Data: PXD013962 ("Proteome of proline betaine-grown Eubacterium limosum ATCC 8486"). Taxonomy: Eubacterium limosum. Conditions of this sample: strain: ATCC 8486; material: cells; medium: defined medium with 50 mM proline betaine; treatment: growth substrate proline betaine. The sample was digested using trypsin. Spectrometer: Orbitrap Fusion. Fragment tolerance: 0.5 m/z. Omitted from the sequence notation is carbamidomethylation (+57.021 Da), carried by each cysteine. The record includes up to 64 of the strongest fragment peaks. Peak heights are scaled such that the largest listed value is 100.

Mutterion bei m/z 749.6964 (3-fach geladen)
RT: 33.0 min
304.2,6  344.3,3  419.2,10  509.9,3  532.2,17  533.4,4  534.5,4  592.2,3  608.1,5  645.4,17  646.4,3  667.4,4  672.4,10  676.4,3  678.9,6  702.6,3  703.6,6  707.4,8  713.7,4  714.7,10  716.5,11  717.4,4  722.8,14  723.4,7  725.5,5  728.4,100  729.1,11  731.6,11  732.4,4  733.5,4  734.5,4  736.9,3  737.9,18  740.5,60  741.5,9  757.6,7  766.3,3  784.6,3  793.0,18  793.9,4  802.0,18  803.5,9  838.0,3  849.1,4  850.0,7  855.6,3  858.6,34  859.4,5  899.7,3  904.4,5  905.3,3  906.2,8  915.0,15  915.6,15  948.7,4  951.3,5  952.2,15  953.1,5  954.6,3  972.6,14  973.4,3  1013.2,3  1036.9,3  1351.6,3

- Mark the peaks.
  y2 at 304.2, y3 at 419.2, y4 at 532.2, b10 2+ at 608.1, y5 at 645.4, y5 13C at 646.4, b11 2+ at 672.4, y6 at 716.5, y6 13C at 717.4, b12 2+ at 722.8, b13 2+ at 766.3, b14-H2O 2+ at 793.0, b14 2+ at 802.0, y7 at 803.5, b15 2+ at 858.6, b7 at 859.4, b16 2+ at 915.0, b8-H2O at 954.6, b17 2+ or b8 at 972.6

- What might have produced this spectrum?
  NTDREQDILEETSAIIDER
ID confidence: high